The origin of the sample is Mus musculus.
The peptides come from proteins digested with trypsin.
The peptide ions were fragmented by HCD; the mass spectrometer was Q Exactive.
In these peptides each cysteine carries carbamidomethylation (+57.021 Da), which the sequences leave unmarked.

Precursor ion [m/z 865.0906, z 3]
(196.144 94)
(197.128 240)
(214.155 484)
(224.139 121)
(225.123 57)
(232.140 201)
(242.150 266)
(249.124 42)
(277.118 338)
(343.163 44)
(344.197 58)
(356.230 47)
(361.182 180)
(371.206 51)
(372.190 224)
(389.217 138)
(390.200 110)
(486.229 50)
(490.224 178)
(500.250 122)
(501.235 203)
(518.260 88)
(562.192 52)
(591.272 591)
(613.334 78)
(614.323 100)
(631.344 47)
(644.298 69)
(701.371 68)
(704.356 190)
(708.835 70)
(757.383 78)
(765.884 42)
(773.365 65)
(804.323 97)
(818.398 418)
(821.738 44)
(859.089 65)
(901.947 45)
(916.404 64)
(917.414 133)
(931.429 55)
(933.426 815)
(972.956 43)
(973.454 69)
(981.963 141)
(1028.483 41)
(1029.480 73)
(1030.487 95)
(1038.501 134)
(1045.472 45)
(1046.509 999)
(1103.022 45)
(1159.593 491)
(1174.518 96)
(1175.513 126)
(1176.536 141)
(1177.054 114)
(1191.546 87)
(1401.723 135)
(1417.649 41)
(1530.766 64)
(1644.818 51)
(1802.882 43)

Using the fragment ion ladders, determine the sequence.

Precursor record: m/z 865.0906 | charge 3+ | neutral mass 2592.250 Da.

y ions: C-terminus first, starting mass water plus a proton (19.018):
y2 232.140: +213.122 = a gap that could be G + R, or N + V
y3 361.182: +129.042 = E
y4 490.224: +129.042 = E
y5 591.272: +101.048 = T
y6 704.356: +113.084 = L/I
y7 818.398: +114.042 = N
y8 933.426: +115.028 = D
y9 1046.509: +113.083 = L/I
y10 1159.593: +113.084 = L/I
y(n) 1401.723: +242.130 = a gap that could be E + L/I, or K + N
y(n) 1530.766: +129.043 = E
y(n) 1644.818: +114.052 = N
y(n) 1802.882: +158.064 = a gap that could be A + S, or G + T
MH+ exceeds the last y ion by 790.38, corresponding to a gap (residues unknown)

b ions in order from the N-terminus, measured from a proton (1.007):
b2 242.150: +241.143 = a gap that could be L/I + Q
b3 389.217: +147.067 = F
b4 518.260: +129.043 = E
b5 631.344: +113.084 = L/I

Joining the ladders at b 631.344 and y 1802.882: 160.04 = C(+57.02)

From these steps alone: [241.143]FELC[158.064]NE[242.130]LLDNLTEE[213.122]. Leu and Ile weigh the same, so both are written L.

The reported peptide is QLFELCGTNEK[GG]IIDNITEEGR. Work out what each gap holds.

QL weighs 241.143, for the gap of 241.143.
GT weighs 158.069, for the gap of 158.064.
K[GG] weighs 242.138, for the gap of 242.130.
GR weighs 213.123, for the gap of 213.122.
Its calculated mass is 2592.249 Da, and the precursor gives 2592.250.

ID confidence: confident
Peak labels: 1046.509 = y(9); 933.426 = y(8); 591.272 = y(5); 1159.593 = y(10); 214.155 = a(2); 818.398 = y(7); 277.118 = int(FE); 242.150 = b(2); 372.190 = b(3)-NH3; 501.235 = b(4)-NH3; 232.140 = y(2); 704.356 = y(6); 361.182 = y(3); 490.224 = y(4); 981.963 = y(16)++; 389.217 = b(3); 1401.723 = y(11); 1038.501 = y(17)++; 1175.513 = b(10)-H2O iso1; 500.250 = b(4)-H2O; 224.139 = b(2)-H2O; 390.200 = int(LFE); 614.323 = b(5)-NH3; 1174.518 = b(10)-H2O; 518.260 = b(4); 613.334 = b(5)-H2O; 757.383 = y(12)-NH3++; 1029.480 = y(9)-NH3; 708.835 = b(11)-H2O++; 973.454 = y(16)-NH3++; 701.371 = y(11)++; 773.365 = b(6)-H2O; 859.089 = precursor-H2O+++; 916.404 = y(8)-NH3; 1530.766 = y(12); 225.123 = b(2)-NH3; 931.429 = b(8)-H2O; 1644.818 = y(13); 371.206 = b(3)-H2O; 486.229 = int(NEK[GG]); 631.344 = b(5); 356.230 = int(K[GG]I); 1103.022 = y(18)++; 901.947 = y(15)++; 1045.472 = b(9)-H2O; 343.163 = int(IDN); 972.956 = y(16)-H2O++; 1802.882 = y(15); 249.124 = int(FE-CO); 765.884 = y(12)++; 1417.649 = b(11)-NH3